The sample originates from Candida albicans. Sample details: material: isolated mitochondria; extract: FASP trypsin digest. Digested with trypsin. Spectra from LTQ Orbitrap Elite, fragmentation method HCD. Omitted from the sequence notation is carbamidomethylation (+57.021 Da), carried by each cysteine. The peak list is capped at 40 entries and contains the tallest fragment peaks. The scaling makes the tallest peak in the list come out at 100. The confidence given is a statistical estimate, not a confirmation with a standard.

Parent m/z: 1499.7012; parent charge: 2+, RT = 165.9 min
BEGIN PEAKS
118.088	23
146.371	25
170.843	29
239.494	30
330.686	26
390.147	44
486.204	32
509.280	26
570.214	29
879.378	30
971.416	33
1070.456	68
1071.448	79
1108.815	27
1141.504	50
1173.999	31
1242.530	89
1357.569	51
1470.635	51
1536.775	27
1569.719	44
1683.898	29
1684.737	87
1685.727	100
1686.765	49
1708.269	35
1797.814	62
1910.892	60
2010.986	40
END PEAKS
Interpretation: QCTIDDQQVLLDVLDTAGQEEYSAMR (confidence 90%)
Mods: only the fixed ones | Elemental formula: C124H200N34O48S2 | Precursor error: +6.1 ppm | Share of listed intensity explained: 62% | Bond coverage: 10 of 25 | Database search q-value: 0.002 | Protein match: Ras-like protein 1 (RAS1, Q59XU5) | Taxon: Candida albicans | Neutral mass: 2997.388 Da | Stretches of unproven order: Q1-T3, I4-V9, G18-R26
Fragment ions:
b3	390.15
b4-NH3	486.20
y9	1070.46
b9-NH3	1071.45
y10	1141.50
y11	1242.53
y12	1357.57
y13	1470.64
y14	1569.72
y15	1684.74
y15 13C	1685.73
y16	1797.81
y17	1910.89